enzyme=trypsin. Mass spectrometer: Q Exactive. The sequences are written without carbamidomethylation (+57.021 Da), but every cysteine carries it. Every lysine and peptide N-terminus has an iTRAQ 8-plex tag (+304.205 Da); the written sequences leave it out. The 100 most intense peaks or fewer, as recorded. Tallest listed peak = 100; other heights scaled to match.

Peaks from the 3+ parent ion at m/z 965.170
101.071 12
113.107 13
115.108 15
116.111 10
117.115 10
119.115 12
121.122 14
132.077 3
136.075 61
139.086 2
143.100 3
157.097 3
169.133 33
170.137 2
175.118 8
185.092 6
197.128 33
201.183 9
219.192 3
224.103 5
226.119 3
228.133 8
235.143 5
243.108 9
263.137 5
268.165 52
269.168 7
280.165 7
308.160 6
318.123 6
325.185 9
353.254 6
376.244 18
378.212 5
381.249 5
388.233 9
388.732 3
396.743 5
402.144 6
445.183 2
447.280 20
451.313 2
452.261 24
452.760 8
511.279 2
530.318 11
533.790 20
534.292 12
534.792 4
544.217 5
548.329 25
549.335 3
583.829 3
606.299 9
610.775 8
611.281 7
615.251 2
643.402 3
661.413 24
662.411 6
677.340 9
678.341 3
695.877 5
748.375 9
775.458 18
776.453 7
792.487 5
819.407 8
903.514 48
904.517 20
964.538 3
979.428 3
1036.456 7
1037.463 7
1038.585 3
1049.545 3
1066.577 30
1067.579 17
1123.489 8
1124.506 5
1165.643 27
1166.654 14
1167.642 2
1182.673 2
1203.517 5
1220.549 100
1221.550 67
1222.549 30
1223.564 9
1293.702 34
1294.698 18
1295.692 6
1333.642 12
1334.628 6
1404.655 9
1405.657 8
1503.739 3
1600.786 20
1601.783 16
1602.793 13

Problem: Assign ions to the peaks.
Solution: 175.118 = y1; 606.299 = y5; 677.340 = y6; 748.375 = y7; 819.407 = y8; 979.428 = y9; 1036.456 = y10; 1123.489 = y11; 1220.549 = y12; 610.775 = y12^2; 1333.642 = y13; 1404.655 = y14; 1503.739 = y15; 1600.786 = y16; 376.244 = b1; 447.280 = b2; 548.329 = b3; 661.413 = b4; 775.458 = b5; 903.514 = b6; 1066.577 = b7; 1165.643 = b8; 1293.702 = b9; 318.123 = y2-NH3; 1203.517 = y12-NH3; 530.318 = b3-H2O; 643.402 = b4-H2O; 1049.545 = b7-NH3; 1038.585 = a7; 157.097 = int PS-CO; 169.133 = int PV-CO; 185.092 = int PS; 197.128 = int PV; 226.119 = int QP; 228.133 = int LN; 235.143 = int YV-CO; 243.108 = int NQ; 263.137 = int YV; 268.165 = int PVA; 325.185 = int VQP; 381.249 = int PVAL; 402.144 = int PSGC; 544.217 = int PSGCAA; 101.071 = imm Q; 136.075 = imm Y; 113.107 = reporter ion; 115.108 = reporter ion; 116.111 = reporter ion; 117.115 = reporter ion; 119.115 = reporter ion; 121.122 = reporter ion; 170.137 = int PV-CO M+1; 269.168 = int PVA M+1; 549.335 = b3 M+1; 611.281 = y12^2 M+1; 662.411 = b4 M+1; 678.341 = y6 M+1; 904.517 = b6 M+1; 1037.463 = y10 M+1; 1067.579 = b7 M+1; 1166.654 = b8 M+1; 1221.550 = y12 M+1; 1222.549 = y12 M+2; 1294.698 = b9 M+1; 1295.692 = b9 M+2; 1405.657 = y14 M+1; 1601.783 = y16 M+1; 1602.793 = y16 M+2

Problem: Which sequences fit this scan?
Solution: AATLNQYVQPVALPSGCAAAGTLCR
Certainty: 99%

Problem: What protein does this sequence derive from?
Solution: trypsin (trp, H3K3Y6), residues 113 to 137 (shared; other genes: 2).